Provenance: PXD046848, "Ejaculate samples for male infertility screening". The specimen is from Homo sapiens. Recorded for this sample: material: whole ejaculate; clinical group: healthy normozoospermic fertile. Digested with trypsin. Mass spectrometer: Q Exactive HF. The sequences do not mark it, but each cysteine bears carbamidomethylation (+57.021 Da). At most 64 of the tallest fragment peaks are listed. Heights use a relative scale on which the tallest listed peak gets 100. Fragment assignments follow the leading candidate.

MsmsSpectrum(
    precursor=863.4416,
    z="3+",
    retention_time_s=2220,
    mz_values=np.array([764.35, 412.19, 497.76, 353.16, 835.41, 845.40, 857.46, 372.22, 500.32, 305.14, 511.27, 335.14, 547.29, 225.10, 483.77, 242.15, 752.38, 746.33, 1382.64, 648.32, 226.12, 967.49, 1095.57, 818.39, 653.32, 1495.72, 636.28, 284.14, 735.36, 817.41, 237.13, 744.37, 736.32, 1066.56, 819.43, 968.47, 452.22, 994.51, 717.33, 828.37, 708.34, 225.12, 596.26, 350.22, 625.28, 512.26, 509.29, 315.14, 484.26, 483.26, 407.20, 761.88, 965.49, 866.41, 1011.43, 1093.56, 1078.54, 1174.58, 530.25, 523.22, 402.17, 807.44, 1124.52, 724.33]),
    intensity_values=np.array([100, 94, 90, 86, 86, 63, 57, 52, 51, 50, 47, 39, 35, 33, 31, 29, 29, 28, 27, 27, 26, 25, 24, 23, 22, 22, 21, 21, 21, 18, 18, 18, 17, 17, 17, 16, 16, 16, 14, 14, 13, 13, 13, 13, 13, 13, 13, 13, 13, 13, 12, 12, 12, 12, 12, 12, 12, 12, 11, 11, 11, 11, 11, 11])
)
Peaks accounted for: y3 372.22, y4 509.29, y7 807.44, y8 967.49, y9 1066.56, y11 2+ 648.32, y12 1382.64, y13 1495.72, b6 744.37, b7 857.46, b8 994.51, b8 2+ 497.76, b9 1093.56, b9 2+ 547.29, b13 2+ 761.88, b4-H2O 512.26, int. LHV 350.22
Peptide: KLQCVDLHVISNDVCAQVHPQK
Est. probability: 0.99
Mods: only the fixed ones | Molecular formula: C110H182N34O34S2 | Intensity explained: 27% | Cleavages seen: 11 of 21 | Protein match: Prostate-specific antigen (KLK3, P07288) | Residues: 170-191 | Taxon: Homo sapiens | Residues whose order the peaks leave open: K1-D6, N12-D13, A16-V18, P20-K22